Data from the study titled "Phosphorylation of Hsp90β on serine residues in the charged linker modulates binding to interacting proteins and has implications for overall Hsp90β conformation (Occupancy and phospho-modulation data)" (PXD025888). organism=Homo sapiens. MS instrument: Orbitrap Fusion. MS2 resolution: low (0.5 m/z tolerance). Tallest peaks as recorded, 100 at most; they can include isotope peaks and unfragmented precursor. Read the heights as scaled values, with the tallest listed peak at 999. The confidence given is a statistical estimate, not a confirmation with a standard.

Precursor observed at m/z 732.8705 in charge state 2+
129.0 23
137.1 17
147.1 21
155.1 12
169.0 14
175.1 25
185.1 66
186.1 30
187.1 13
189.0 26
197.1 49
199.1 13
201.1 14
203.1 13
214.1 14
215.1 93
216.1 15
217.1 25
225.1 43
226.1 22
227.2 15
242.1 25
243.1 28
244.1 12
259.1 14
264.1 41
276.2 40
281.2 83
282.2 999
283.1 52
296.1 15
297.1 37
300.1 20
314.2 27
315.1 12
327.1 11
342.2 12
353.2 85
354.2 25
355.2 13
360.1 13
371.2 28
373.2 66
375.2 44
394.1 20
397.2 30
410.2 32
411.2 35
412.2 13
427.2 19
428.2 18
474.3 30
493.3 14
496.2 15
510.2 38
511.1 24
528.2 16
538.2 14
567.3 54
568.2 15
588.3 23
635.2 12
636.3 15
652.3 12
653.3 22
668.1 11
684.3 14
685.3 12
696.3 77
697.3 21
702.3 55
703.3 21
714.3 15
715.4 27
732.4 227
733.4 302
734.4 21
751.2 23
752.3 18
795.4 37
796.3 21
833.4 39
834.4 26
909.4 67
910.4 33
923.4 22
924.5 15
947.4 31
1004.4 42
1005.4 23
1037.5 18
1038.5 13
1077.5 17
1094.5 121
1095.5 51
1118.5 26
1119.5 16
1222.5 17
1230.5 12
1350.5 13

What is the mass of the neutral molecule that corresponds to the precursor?
1463.726 Da, i.e. (m/z − 1.00728) × 2.

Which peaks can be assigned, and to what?
185.1 [y1 +R[Label:13C(6)15N(4)]], 282.2 [y2 +P], 397.2 [y3 +D], 567.3 [y5 +AV], 696.3 [y6 +E], 795.4 [y7 +V], 909.4 [y8 +N], 1094.5 [y10 +GQ], 243.1 [b2 +EL], 371.2 [b3 +Q], 264.1 [y2-H2O], 225.1 [b2-H2O], 353.2 [b3-H2O], 410.2 [b4-H2O], 411.2 [b4-NH3], 653.3 [b6-NH3], 215.1 [a2], 412.2 [b4-NH3 13C], 568.2 [y5 13C], 697.3 [y6 13C], 796.3 [y7 13C], 910.4 [y8 13C], 1095.5 [y10 13C]

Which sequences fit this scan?
1. ELQGQNVEAVDPR[Label:13C(6)15N(4)] (very high)

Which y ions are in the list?
y1, y2, y3, y5, y6, y7, y8 and y10.

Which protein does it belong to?
Ankyrin repeat domain-containing protein 13A (ANKRD13A, Q8IZ07), residues 28 to 40.

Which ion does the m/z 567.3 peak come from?
The ion observed at m/z 567.3 is y5. It represents the last 5 residues (AVDPR), charge 1+.